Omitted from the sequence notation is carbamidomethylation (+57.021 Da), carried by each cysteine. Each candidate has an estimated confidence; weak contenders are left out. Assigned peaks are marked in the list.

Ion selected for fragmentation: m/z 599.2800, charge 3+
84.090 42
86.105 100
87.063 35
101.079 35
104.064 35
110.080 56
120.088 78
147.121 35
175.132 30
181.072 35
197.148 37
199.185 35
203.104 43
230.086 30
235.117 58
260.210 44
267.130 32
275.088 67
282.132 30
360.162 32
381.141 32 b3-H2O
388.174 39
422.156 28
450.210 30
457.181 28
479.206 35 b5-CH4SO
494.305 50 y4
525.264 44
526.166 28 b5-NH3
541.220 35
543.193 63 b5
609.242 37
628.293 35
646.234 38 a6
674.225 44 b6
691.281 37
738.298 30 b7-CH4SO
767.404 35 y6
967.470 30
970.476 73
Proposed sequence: NM[Oxidation]HSGMQLNCLSFLK - 80%; else NMHSGM[Oxidation]QLNCLSFLK - 10%
The doubt is over which residue is modified.
Species: Helicobacter pylori

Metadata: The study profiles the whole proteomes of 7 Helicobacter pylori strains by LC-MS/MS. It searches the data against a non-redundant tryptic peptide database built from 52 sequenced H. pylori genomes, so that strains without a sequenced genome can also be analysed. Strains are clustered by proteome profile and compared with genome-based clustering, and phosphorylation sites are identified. Recorded for this sample: organism: Helicobacter pylori. For digestion, trypsin was used.